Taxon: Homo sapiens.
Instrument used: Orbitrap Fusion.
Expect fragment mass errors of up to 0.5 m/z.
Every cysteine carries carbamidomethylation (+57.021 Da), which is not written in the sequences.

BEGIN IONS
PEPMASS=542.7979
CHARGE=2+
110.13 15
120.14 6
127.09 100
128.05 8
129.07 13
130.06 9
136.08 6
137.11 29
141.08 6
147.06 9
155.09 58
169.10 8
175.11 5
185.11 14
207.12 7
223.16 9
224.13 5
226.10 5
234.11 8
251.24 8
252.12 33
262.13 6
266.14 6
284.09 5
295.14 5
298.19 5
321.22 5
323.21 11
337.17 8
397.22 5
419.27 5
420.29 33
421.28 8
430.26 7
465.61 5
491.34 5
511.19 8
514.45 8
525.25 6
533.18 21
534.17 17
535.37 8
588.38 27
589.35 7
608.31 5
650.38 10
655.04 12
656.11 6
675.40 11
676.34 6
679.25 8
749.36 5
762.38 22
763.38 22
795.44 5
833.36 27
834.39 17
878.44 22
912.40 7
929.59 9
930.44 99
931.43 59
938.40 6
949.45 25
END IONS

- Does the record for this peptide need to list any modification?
  Affirmative: a heavy SILAC label on K12.

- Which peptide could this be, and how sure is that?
  #1 GPPASSPAPAPK[Label:13C(6)15N(2)], 99%

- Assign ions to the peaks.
  a2 127.09
b2-H2O or y1-H2O 137.11
y1 or b2 155.09
b3-H2O or y2-H2O 234.11
y2 or b3 252.12
a4 295.14
y3 or b4 323.21
y4 420.29
y4 M+1 421.28
y5 491.34
y11(2+) 514.45
y6 588.38
y6 M+1 589.35
y7 675.40
y7 M+1 676.34
y8 or b9 762.38
b10 or y9 833.36
y10 or b11 930.44

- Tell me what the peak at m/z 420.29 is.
  The m/z 420.29 peak is y4, meaning the last 4 residues (PAPK), charge 1+.

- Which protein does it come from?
  Zyxin (ZYX, Q15942), residues 254 to 265.

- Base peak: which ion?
  For m/z 127.09, the assignment is a2: the first 2 residues (GP), charge 1+, minus CO.

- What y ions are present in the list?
  y4, y5, y6, y7 and y11.